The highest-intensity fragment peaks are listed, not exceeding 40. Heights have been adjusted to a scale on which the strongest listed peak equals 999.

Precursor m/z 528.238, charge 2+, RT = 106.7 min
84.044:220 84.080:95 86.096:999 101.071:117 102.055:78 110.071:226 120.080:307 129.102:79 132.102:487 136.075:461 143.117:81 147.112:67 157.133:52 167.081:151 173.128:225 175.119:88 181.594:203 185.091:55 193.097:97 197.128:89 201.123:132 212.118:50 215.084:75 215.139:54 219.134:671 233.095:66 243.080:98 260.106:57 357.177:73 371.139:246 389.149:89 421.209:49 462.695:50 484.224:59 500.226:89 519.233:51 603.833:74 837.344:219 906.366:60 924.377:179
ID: EMQLDGYSI [leaning]
Precursor neutral mass: 1054.461 Da
Peak labels: 86.10 is L/I immonium, 219.13 is y2, 132.10 is y1, 136.08 is Y immonium, 371.14 is b3-H2O, 84.04 is E-H2O immonium, 837.34 is b7, 924.38 is b8, 201.12 is y2-H2O, 101.07 is Q immonium, 243.08 is b2-H2O, 389.15 is b3, 102.06 is a1, 357.18 is QLD internal, 233.10 is a2, 906.37 is b8-H2O, 484.22 is b4-H2O, 260.11 is MQ internal, 519.23 is precursor-H2O^2+, 421.21 is y4-H2O

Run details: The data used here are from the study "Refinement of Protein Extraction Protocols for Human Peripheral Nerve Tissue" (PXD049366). Origin (species): Homo sapiens. Sample conditions: material: sural nerve tissue, fresh frozen; extract: RIPA buffer then 8 M urea, Bullet Blender; dose: 10000 µg tissue. Protease: trypsin. MS2 spectra: HCD, acquired on Orbitrap Eclipse.